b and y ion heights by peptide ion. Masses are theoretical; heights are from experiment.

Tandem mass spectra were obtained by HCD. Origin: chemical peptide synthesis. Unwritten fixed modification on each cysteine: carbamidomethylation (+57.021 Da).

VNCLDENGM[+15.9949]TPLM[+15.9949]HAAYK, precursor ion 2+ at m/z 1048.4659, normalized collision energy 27
<peaks>
147.113 : 83 y1
214.119 : 125 b2
310.176 : 417 y2
374.149 : 792 b3
381.213 : 458 y3
452.250 : 458 y4
487.233 : 125 b4
589.309 : 417 y5
602.260 : 292 b5
731.303 : 83 b6
736.345 : 125 y6
805.353 : 83 y14^2
845.346 : 208 b7
861.895 : 250 y15^2
941.910 : 542 y16^2
946.482 : 1000 y8
998.932 : 375 y17^2
1047.529 : 458 y9
1150.450 : 208 b10
1194.565 : 125 y10
1251.586 : 500 y11
1365.629 : 375 y12
1494.672 : 292 y13
1609.698 : 333 y14
1644.682 : 83 b14
1715.719 : 83 b15
1786.756 : 125 b16
</peaks>

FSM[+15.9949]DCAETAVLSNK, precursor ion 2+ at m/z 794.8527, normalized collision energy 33
<peaks>
147.113 : 290 y1
235.108 : 150 b2
261.156 : 410 y2
348.188 : 1000 y3
382.143 : 110 b3
461.272 : 990 y4
497.170 : 160 b4
560.340 : 360 y5
631.377 : 270 y6
657.201 : 40 b5
677.802 : 30 y12^2
721.319 : 30 y13^2
728.238 : 20 b6
732.425 : 430 y7
857.280 : 30 b7
861.468 : 410 y8
932.505 : 480 y9
1029.365 : 50 b9
1092.535 : 330 y10
1128.434 : 20 b10
1207.562 : 410 y11
1354.598 : 30 y12
1441.630 : 30 y13
</peaks>

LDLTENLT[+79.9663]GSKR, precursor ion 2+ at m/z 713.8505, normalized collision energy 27
<peaks>
175.119 : 200 y1
229.118 : 350 b2
303.214 : 80 y2
342.202 : 250 b3
390.246 : 40 y3
428.208 : 40 y7^2
443.250 : 250 b4
447.267 : 570 y4
492.729 : 50 y8^2
543.253 : 460 y9^2
572.293 : 110 b5
599.795 : 1000 y10^2
628.281 : 170 y5
657.308 : 390 y11^2
686.336 : 160 b6
741.365 : 100 y6
799.420 : 90 b7
855.408 : 390 y7
984.451 : 290 y8
1085.499 : 440 y9
1198.583 : 100 y10
1313.610 : 40 y11
</peaks>

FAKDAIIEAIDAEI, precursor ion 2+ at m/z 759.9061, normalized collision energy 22
<peaks>
261.145 : 337 y2
332.182 : 186 y3
447.209 : 221 y4
480.263 : 302 b9^2
560.293 : 128 y5
594.319 : 546 b11^2
629.838 : 372 b12^2
631.330 : 407 y6
646.356 : 512 b6
694.359 : 1000 b13^2
759.440 : 651 b7
873.456 : 267 y8
888.483 : 279 b8
959.520 : 465 b9
1072.604 : 558 b10
1187.631 : 267 b11
1258.668 : 360 b12
1387.710 : 244 b13
</peaks>

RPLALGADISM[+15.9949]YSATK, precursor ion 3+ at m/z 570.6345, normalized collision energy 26
<peaks>
147.113 : 80 y1
248.160 : 40 y2
304.698 : 60 b6^2
319.198 : 40 y3
340.216 : 80 b7^2
358.668 : 20 y6^2
367.245 : 20 b3
397.730 : 250 b8^2
402.184 : 190 y7^2
406.230 : 110 y4
438.282 : 130 b4
454.272 : 30 b9^2
458.726 : 90 y8^2
497.788 : 70 b10^2
551.366 : 170 b5
569.293 : 210 y5
571.305 : 650 b11^2
608.388 : 210 b6
679.425 : 130 b7
716.328 : 210 y6
777.398 : 10 y15^2
794.452 : 1000 b8
803.360 : 850 y7
907.536 : 150 b9
916.444 : 90 y8
994.568 : 20 b10
1031.471 : 90 y9
1102.509 : 10 y10
1159.530 : 10 y11
</peaks>

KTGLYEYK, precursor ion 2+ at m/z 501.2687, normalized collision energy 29
<peaks>
147.113 : 265 y1
230.150 : 41 b2
310.176 : 592 y2
400.255 : 31 b4
439.219 : 102 y3
563.319 : 31 b5
602.282 : 184 y4
692.361 : 214 b6
715.366 : 51 y5
772.388 : 592 y6
855.425 : 194 b7
873.435 : 1000 y7
</peaks>